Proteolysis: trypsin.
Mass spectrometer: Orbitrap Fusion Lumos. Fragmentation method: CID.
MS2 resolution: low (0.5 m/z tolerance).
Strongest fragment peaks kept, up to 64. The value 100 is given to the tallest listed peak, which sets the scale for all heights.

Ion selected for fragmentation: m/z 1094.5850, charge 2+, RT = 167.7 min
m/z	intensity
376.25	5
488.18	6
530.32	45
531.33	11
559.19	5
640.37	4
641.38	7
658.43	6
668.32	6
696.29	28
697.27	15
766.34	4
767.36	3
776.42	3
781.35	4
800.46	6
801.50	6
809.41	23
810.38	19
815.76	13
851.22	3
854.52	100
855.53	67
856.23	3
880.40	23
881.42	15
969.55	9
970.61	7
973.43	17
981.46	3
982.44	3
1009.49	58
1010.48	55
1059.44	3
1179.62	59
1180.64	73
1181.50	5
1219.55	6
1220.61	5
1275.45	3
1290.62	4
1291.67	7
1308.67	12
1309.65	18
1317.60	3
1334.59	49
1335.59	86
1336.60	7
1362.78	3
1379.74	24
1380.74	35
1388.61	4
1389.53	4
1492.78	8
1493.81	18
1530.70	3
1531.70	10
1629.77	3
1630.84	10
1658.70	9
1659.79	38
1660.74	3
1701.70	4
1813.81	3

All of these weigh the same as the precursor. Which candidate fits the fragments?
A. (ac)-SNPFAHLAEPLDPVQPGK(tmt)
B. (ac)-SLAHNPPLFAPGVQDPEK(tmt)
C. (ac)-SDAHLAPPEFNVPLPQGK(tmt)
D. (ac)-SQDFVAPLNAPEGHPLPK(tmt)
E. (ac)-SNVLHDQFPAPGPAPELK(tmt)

(ac)-SNPFAHLAEPLDPVQPGK(tmt), option A. In terms of matched b and y ions, the counts are 25 for A, 3 for B, 5 for C, 2 for D and 2 for E.

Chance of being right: 0.99
Peak identities: 376.25 -> y1, 530.32 -> y3, 658.43 -> y4, 854.52 -> y6, 969.55 -> y7, 1179.62 -> y9, 1308.67 -> y10, 1379.74 -> y11, 1492.78 -> y12, 1629.77 -> y13, 815.76 -> y13++, 973.43 -> y16++, 488.18 -> b4, 559.19 -> b5, 696.29 -> b6, 809.41 -> b7, 880.40 -> b8, 1009.49 -> b9, 1219.55 -> b11, 1334.59 -> b12, 1530.70 -> b14, 1658.70 -> b15, 640.37 -> y4-H2O, 641.38 -> y4-NH3, 1290.62 -> y10-H2O, 1291.67 -> y10-NH3, 1362.78 -> y11-NH3, 1317.60 -> b12-NH3, 668.32 -> a6, 781.35 -> a7, 981.46 -> a9, 1630.84 -> a15, 531.33 -> y3 M+1, 697.27 -> b6 M+1, 855.53 -> y6 M+1, 881.42 -> b8 M+1, 970.61 -> y7 M+1, 1220.61 -> b11 M+1